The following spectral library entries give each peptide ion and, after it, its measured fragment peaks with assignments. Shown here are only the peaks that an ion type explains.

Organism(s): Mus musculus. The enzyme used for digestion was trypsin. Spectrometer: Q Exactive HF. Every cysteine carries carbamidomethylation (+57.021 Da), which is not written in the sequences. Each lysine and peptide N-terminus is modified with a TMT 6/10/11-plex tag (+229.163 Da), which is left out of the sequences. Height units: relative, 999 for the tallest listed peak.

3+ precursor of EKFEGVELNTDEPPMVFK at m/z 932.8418
BEGIN PEAKS
m/z 104.05 (I=82) (imm M)
m/z 120.08 (I=123) (imm F)
m/z 195.11 (I=74) (internal-PP)
m/z 201.11 (I=180) (internal-PM-28)
m/z 216.10 (I=91) (internal-NT)
m/z 229.10 (I=293) (internal-PM)
m/z 230.17 (I=999) (whole tag)
m/z 326.15 (I=116) (internal-PPM)
m/z 328.17 (I=135) (internal-PMV)
m/z 359.21 (I=78) (b1)
m/z 376.28 (I=719) (y1)
m/z 425.76 (I=127) (y5^2)
m/z 474.28 (I=258) (y6^2)
m/z 496.80 (I=253) (b4^2)
m/z 523.35 (I=871) (y2)
m/z 525.31 (I=422) (b5^2)
m/z 574.84 (I=334) (b6^2)
m/z 622.41 (I=586) (y3)
m/z 639.36 (I=891) (b7^2)
m/z 695.90 (I=215) (b8^2)
m/z 716.47 (I=118) (b2)
m/z 752.93 (I=227) (b9^2)
m/z 753.45 (I=352) (y4)
m/z 850.51 (I=694) (y5)
m/z 851.96 (I=91) (b11-18^2)
m/z 860.96 (I=244) (b11^2)
m/z 947.56 (I=576) (y6)
m/z 992.58 (I=176) (b4)
m/z 1049.61 (I=173) (b5)
m/z 1058.59 (I=92) (y7-18)
m/z 1148.68 (I=148) (b6)
m/z 1277.72 (I=201) (b7)
END PEAKS
Confidence: confident